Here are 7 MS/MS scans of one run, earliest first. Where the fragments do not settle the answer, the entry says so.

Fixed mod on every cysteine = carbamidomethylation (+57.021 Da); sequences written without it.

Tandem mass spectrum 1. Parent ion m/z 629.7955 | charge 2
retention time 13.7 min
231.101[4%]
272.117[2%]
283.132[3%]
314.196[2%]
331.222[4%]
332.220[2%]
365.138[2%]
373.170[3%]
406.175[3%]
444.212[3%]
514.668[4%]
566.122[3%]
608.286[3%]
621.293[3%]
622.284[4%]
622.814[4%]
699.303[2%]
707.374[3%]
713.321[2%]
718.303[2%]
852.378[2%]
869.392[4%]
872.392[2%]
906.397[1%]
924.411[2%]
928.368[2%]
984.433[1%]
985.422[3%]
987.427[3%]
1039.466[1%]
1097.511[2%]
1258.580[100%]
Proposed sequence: TGVDYYNDRR
Estimated confidence: 90%
Molecular formula: C53H79N17O19 | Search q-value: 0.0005
Peak identities:
mz,ion
331.222,y2
373.170,b4
699.303,b6
928.368,b8
314.196,y2-NH3
869.392,y6-NH3
984.433,y7-NH3
621.293,precursor-NH3++
1258.580,precursor

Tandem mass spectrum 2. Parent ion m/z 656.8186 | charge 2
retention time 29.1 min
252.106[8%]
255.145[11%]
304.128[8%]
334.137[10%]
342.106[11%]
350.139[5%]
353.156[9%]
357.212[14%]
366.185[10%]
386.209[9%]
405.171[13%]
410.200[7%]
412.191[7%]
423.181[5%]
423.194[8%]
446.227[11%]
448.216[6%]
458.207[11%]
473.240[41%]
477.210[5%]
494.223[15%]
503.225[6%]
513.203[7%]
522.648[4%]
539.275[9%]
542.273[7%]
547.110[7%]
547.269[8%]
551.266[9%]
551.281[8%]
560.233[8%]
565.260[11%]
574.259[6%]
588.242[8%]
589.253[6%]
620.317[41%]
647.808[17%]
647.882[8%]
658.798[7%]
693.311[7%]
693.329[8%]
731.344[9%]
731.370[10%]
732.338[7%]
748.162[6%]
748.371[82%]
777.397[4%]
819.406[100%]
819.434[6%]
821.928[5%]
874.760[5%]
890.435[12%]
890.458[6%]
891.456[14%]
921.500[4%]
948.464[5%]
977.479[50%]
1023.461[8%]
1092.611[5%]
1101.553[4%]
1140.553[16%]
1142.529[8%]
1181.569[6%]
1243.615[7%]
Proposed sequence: ATYSAAQFSNPR
Estimated confidence: 99%
Molecular formula: C57H85N17O19 | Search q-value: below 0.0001
Peak identities:
mz,ion
386.209,y3
473.240,y4
620.317,y5
748.371,y6
819.406,y7
890.458,y8
977.479,y9
1140.553,y10
423.194,b4
494.223,b5
565.260,b6
693.329,b7
255.145,y2-NH3
731.344,y6-NH3
405.171,b4-H2O
1023.461,b10-H2O
647.808,precursor-H2O++
477.210,int. QFSN

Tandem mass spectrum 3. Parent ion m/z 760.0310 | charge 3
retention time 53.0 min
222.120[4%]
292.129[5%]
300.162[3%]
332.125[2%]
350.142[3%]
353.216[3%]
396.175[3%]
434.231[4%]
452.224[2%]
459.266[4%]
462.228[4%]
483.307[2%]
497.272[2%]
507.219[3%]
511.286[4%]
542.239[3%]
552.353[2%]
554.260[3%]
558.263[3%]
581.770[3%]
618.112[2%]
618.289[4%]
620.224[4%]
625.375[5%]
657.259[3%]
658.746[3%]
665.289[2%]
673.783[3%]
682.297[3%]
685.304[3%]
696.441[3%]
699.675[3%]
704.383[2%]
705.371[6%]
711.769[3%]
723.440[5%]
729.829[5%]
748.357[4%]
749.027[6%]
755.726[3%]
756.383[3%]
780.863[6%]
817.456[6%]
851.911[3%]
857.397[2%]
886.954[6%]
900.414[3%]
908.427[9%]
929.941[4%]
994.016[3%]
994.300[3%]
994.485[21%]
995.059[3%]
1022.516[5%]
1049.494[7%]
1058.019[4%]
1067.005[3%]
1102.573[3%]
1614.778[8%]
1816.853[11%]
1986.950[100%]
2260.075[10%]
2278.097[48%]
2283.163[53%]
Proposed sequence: YQGIDSPHDYGEVLHTGYVK
Estimated confidence: 90%
Molecular formula: C103H148N26O33 | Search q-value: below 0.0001
Peak identities:
mz,ion
704.383,y6
817.456,y7
1102.573,y10
1614.778,y14
1816.853,y16
1986.950,y18
1058.019,y19++
292.129,b2
462.228,b4
507.219,b9++
900.414,y16-NH3++
1049.494,y19-NH3++
332.125,b3-NH3

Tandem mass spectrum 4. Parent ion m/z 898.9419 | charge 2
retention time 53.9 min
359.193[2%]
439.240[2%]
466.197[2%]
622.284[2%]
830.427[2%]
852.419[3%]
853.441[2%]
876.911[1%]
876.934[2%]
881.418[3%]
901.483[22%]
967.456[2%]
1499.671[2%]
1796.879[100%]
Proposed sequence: RIVSMGADDQWVYTR
Estimated confidence: 60%
Peak identities:
mz,ion
852.419,y6
967.456,y7
830.427,b8
1796.879,precursor

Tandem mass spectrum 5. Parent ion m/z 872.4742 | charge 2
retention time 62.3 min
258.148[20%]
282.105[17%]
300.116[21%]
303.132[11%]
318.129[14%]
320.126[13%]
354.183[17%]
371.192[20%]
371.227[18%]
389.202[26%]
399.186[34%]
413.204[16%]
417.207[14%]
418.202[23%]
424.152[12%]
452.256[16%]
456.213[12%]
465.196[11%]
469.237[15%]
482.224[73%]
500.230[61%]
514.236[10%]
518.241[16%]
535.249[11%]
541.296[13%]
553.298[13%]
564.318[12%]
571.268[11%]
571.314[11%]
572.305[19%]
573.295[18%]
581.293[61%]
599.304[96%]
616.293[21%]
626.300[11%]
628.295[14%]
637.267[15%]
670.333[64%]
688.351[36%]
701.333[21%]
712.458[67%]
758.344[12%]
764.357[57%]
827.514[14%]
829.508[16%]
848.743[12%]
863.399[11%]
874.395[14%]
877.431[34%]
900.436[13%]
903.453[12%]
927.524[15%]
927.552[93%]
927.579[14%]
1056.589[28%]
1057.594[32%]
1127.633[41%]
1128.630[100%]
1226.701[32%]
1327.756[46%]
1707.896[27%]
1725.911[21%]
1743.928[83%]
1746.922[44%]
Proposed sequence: ETSVTVAETNPILIEK
Estimated confidence: 90%
Molecular formula: C76H130N18O28 | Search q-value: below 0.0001
Peak identities:
mz,ion
712.458,y6
927.552,y8
1056.589,y9
1127.633,y10
564.318,y10++
1226.701,y11
1327.756,y12
318.129,b3
518.241,b5
688.351,b7
258.148,y2-H2O
371.227,y3-H2O
300.116,b3-H2O
399.186,b4-H2O
500.230,b5-H2O
599.304,b6-H2O
670.333,b7-H2O
900.436,b9-H2O
1743.928,precursor
389.202,int. TSVT
1057.594,y9 13C

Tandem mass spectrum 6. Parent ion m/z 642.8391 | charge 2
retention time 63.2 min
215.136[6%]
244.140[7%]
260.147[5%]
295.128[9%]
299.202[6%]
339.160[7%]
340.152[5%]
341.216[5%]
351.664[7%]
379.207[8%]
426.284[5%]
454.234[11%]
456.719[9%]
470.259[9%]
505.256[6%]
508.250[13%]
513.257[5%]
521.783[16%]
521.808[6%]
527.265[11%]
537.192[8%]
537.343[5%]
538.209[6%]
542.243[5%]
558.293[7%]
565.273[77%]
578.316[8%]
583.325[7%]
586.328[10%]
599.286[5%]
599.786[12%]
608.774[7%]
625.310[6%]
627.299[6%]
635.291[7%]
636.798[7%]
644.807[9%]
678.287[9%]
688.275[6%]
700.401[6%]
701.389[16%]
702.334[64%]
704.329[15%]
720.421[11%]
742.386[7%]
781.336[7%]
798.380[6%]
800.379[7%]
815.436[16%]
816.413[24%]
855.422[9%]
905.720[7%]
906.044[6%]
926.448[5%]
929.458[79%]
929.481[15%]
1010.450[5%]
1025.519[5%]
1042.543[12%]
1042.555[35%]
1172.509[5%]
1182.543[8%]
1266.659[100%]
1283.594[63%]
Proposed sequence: VLQELFYNMK
Estimated confidence: 80%
Peak identities:
mz,ion
702.334,y5
351.664,y5++
341.216,b3
470.259,b4
798.380,y6-NH3
926.448,y7-H2O

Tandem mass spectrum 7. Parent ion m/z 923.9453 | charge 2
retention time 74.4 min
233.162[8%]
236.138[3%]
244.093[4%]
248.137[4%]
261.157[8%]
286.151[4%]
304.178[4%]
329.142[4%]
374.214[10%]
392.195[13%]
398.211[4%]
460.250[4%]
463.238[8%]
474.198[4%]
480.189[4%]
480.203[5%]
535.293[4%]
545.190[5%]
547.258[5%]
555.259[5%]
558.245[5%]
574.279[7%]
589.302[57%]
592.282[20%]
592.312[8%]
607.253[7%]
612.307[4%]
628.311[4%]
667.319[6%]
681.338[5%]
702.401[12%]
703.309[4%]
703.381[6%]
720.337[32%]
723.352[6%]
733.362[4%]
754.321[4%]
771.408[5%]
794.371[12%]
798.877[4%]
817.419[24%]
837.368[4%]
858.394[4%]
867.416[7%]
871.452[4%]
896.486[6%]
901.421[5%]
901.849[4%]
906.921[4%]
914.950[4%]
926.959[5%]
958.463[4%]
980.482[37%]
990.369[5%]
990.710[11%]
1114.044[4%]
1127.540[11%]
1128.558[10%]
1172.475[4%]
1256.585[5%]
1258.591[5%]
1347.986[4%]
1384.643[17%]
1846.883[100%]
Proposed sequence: IFMAEQFYDITNAQR
Estimated confidence: 99%
Molecular formula: C83H123N21O25S | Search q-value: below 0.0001
Peak identities:
mz,ion
374.214,y3
589.302,y5
702.401,y6
817.419,y7
980.482,y8
1127.540,y9
628.311,y10++
1384.643,y11
261.157,b2
392.195,b3
463.238,b4
592.282,b5
720.337,b6
867.416,b7
1258.591,b10
286.151,y2-NH3
858.394,y14-H2O++
574.279,b5-H2O
703.309,b6-NH3
233.162,a2
914.950,precursor-H2O++
1846.883,precursor

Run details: Origin (species): Flavobacterium johnsoniae. Experimental condition: medium: CYE medium. Cleavage enzyme: trypsin. Run on timsTOF Pro.